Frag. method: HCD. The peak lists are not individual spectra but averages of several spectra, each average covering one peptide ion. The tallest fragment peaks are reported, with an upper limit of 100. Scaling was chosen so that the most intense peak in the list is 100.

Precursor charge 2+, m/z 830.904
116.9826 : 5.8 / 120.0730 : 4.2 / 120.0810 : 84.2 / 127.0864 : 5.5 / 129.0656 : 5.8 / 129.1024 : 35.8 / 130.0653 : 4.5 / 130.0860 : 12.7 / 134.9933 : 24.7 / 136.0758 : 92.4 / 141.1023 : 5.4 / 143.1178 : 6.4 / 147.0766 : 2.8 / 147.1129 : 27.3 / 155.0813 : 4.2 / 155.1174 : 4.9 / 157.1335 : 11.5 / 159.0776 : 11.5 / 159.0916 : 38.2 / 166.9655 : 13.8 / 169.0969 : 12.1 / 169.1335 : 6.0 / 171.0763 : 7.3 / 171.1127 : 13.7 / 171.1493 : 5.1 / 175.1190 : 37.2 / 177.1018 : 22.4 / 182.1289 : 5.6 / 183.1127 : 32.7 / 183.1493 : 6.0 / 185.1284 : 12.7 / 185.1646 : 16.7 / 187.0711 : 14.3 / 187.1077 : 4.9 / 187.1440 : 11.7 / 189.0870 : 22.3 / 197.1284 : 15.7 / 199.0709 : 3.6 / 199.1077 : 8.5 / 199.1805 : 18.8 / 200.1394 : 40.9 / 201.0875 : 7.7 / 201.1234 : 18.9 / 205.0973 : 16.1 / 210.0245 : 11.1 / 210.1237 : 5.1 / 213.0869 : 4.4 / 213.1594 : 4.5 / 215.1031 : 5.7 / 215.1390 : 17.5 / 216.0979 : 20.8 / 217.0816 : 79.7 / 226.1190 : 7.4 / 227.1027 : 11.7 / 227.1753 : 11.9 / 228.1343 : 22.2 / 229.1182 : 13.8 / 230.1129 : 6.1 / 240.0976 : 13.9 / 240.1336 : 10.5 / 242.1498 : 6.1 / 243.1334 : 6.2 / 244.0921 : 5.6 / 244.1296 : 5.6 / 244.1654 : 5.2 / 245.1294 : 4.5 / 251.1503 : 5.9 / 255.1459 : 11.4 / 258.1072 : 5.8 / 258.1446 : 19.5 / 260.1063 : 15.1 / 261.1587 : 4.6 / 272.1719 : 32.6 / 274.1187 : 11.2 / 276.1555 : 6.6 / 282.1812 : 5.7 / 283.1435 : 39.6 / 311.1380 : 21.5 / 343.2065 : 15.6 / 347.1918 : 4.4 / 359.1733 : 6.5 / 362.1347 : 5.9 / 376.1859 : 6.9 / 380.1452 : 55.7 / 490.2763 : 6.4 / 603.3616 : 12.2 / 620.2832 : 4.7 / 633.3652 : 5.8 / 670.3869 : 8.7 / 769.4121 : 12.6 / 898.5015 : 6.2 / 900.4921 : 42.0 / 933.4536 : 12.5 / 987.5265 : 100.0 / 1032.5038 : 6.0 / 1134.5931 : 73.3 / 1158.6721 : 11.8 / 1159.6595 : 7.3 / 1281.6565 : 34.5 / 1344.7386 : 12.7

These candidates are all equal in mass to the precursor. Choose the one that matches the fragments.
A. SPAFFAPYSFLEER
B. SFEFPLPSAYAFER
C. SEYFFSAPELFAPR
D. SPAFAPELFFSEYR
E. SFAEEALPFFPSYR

It is C, SEYFFSAPELFAPR.

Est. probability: 99%
What each peak is: 120.0810 Imm-F, 136.0758 Imm-Y, 141.1023 int AP-CO, 159.0776 int SA, 169.0969 int AP, 175.1190 y1+, 189.0870 a2+, 199.0709 b2-H2O+, 199.1077 int PE-CO, 215.1390 int EL-CO, 217.0816 b2+, 227.1027 int PE, 243.1334 int EL, 255.1459 y2-NH3+, 261.1587 int LF, 272.1719 y2+, 283.1435 int YF-CO, 311.1380 int YF, 343.2065 y3+, 362.1347 b3-H2O+, 380.1452 b3+, 490.2763 y4+, 603.3616 y5+, 900.4921 y8+, 987.5265 y9+, 1134.5931 y10+, 1281.6565 y11+